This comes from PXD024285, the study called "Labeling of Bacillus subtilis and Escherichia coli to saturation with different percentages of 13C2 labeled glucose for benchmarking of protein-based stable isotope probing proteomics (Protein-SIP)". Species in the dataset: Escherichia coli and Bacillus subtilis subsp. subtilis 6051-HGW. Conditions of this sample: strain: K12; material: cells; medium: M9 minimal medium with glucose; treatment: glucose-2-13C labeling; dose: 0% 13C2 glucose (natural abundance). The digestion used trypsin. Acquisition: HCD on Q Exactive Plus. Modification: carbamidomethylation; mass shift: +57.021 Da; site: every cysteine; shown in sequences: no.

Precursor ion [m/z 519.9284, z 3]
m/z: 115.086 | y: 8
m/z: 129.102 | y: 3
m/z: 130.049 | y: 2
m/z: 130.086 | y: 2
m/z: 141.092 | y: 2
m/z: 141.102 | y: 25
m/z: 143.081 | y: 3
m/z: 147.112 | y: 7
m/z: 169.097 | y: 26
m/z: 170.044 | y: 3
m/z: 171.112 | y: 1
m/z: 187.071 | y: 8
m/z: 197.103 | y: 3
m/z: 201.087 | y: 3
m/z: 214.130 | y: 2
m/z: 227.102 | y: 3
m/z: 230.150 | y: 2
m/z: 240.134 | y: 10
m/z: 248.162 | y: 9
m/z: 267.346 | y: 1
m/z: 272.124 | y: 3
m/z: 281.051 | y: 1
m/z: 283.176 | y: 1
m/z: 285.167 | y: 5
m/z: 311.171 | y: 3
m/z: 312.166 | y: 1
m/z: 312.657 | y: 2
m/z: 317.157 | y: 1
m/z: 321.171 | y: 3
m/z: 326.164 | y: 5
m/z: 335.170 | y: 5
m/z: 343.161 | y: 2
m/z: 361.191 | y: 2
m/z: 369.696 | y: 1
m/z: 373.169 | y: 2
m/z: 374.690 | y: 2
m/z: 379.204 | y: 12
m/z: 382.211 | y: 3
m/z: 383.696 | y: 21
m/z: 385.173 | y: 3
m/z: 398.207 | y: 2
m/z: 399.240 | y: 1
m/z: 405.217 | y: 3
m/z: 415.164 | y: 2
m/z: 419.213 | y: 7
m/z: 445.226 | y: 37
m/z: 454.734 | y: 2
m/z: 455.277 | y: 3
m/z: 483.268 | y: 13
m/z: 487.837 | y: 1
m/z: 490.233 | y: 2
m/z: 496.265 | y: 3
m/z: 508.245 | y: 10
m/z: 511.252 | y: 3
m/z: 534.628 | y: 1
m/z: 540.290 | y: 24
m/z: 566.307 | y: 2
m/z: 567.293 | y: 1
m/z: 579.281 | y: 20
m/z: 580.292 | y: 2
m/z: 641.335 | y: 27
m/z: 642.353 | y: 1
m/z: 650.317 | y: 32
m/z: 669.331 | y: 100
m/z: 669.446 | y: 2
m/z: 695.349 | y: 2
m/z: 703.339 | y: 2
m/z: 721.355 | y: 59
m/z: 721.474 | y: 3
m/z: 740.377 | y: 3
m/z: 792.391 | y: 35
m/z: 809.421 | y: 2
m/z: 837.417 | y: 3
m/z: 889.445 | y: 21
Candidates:
1. GRAPTGEPAAAAEMTK: 0.99
Modified residues: none
Molecular formula: C64H108N20O23S
Precursor mass error: +1.1 ppm
Bonds covered: 13 of 15
Protein's organism: Escherichia coli
Precursor neutral mass: 1556.763 Da
Matched peaks:
b7 669.331
y7 721.355
y9^2+ 445.226
y8 792.391
y6 650.317
a7 641.335
int. AP 169.097
int. AP-CO 141.102
b6 540.290
b8^2+ 383.696
y9 889.445
y5 579.281
b5 483.268
y3 379.204
int. PAA 240.134
y4 508.245
y2 248.162
int. AA-CO 115.086
int. GE 187.071
b9^2+ 419.213
y1 147.112
b7^2+ 335.170
b3 285.167
b7-H2O^2+ 326.164
int. AE 201.087
b2-NH3 197.103
y1-H2O 129.102
int. PAAAAE 511.252
int. PAAAA 382.211
int. AA 143.081
b9 837.417
int. PAAA 311.171
int. PTGE 385.173
int. EP 227.102
int. AAE 272.124
b10^2+ 454.734
y4-H2O 490.233
y2-H2O 230.150
y1-NH3 130.086
y3-H2O 361.191
int. AAAE 343.161
b2 214.130
b8-H2O^2+ 374.690
y7-H2O 703.339